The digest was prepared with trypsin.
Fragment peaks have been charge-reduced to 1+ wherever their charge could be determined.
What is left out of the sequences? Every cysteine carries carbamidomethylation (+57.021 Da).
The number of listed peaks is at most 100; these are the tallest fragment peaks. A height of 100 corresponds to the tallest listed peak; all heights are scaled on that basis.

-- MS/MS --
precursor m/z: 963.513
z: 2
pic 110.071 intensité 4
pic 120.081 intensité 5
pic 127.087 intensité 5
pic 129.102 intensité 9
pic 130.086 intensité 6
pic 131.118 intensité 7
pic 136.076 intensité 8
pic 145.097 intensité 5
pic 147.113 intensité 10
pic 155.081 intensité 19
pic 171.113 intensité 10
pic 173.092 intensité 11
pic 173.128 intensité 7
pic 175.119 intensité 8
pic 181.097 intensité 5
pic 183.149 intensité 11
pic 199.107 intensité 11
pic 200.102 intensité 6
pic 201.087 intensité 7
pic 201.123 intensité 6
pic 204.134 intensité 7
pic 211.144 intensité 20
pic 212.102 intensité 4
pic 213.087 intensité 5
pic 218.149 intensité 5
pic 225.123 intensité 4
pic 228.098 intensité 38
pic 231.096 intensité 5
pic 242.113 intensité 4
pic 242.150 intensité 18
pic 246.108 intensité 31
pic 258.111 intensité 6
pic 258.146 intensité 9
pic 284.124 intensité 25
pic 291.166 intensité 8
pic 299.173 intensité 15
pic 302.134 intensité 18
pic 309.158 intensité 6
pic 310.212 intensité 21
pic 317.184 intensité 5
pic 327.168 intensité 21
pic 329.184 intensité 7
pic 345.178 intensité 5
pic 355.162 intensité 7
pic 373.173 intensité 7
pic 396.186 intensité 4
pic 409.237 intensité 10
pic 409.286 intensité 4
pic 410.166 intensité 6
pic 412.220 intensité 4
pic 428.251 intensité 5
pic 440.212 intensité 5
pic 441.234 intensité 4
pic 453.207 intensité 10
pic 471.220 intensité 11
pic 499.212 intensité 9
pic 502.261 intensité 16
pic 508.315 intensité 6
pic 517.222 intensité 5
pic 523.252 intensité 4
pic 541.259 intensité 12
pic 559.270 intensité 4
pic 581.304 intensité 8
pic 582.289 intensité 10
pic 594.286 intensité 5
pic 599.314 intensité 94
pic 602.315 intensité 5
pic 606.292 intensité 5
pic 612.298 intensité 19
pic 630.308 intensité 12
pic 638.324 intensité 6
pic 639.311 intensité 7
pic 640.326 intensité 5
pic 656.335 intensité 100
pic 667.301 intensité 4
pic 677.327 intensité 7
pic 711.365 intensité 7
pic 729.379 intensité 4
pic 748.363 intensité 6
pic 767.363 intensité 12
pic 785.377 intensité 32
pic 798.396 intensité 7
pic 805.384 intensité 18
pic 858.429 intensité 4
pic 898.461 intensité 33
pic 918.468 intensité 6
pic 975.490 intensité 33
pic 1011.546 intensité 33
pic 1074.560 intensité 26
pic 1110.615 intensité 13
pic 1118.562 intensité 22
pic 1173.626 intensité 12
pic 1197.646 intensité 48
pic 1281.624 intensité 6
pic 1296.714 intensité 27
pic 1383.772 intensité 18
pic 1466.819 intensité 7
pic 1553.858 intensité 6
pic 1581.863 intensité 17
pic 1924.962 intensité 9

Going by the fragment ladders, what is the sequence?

Charge 2+ and m/z 963.513 put the neutral mass of the precursor at 1925.011 Da.

y ladder (C-terminus first), start = water + proton (19.018):
y1 147.113: +128.095 = K
y2 204.134: +57.021 = G
y3 291.166: +87.032 = S
y5 502.261: +211.095 = a gap consistent with N + P
y6 599.314: +97.053 = P
y7 656.335: +57.021 = G
y8 785.377: +129.042 = E
y9 898.461: +113.084 = L/I
y10 1011.546: +113.085 = L/I
y11 1110.615: +99.069 = V
y12 1197.646: +87.031 = S
y13 1296.714: +99.068 = V
y15 1466.819: +170.105 = a gap consistent with A + V, or G + L/I
y16 1553.858: +87.039 = S
From the end of the y ladder to the whole peptide (MH+): 372.16 = a gap consistent with W + W

b series, reading in from the N-terminus, initial value a proton (1.007):
b2 173.092: +172.085 = a gap consistent with A + T
b3 302.134: +129.042 = E
b4 373.173: +71.039 = A
b6 517.222: +144.049 = a gap consistent with G + S
b7 630.308: +113.086 = L/I
b8 729.379: +99.071 = V

From b 517.222, y 1466.819 and the neutral mass: 57.01 = G

Partial sequence: [gap 172.085]EASGLVSVLLEGP[gap 211.095]SGK. L is written for L/I.

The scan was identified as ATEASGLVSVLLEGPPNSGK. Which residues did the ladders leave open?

172.085 Da is AT, whose residues add up to 172.085.
211.095 Da is PN, whose residues add up to 211.096.
Total: 1925.011 Da calculated, 1925.011 Da from the precursor.

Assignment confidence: 99%
Identified fragments:
656.335,y7
599.314,y6
1197.646,y12
1011.546,y10
898.461,y9
785.377,y8
1296.714,y13
284.124,b3-18
612.298,b7-18
155.081,b2-18
302.134,b3
502.261,y5
1110.615,y11
767.363,y8-18
630.308,b7
173.092,b2
171.113,int(GL)
147.113,y1
453.207,int(PPNSG)
582.289,y6-17
499.212,b6-18
129.102,y1-18
258.146,int(SGL)
291.166,y3
581.304,y6-18
329.184,int(ASGL)
201.087,int(EA)
711.365,b8-18
373.173,b4
1466.819,y15
355.162,b4-18
639.311,y7-17
204.134,y2
798.396,b9-18
309.158,int(PPN)
1553.858,y16
638.324,y7-18
130.086,y1-17
517.222,b6
602.315,a7
231.096,int(TE)
345.178,a4
145.097,a2
213.087,int(TE-18)
396.186,int(PPNS)
212.102,int(PN)
729.379,b8